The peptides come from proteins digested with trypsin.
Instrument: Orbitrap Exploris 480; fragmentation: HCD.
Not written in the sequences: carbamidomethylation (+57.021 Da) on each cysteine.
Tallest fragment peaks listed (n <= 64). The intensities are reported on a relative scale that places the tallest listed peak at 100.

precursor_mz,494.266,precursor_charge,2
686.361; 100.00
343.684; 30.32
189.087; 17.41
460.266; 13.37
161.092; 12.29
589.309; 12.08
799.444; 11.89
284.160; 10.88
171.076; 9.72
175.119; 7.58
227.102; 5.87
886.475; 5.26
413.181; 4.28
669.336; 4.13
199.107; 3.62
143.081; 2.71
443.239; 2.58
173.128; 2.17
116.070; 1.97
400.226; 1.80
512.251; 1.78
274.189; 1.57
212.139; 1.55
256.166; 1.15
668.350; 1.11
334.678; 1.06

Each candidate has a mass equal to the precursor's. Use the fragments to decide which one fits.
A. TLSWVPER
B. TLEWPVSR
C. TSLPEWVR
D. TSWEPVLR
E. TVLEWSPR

Option C.

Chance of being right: 99%
Peak assignments:
m/z 161.092: a2+
m/z 171.076: b2-H2O+
m/z 175.119: y1+
m/z 189.087: b2+
m/z 199.107: int PE-CO
m/z 227.102: int PE
m/z 274.189: y2+
m/z 284.160: b3-H2O+
m/z 334.678: y5-H2O++
m/z 343.684: y5++
m/z 400.226: y6++
m/z 413.181: int PEW
m/z 443.239: y3-NH3+
m/z 460.266: y3+
m/z 512.251: int PEWV
m/z 589.309: y4+
m/z 668.350: y5-H2O+
m/z 669.336: y5-NH3+
m/z 686.361: y5+
m/z 799.444: y6+
m/z 886.475: y7+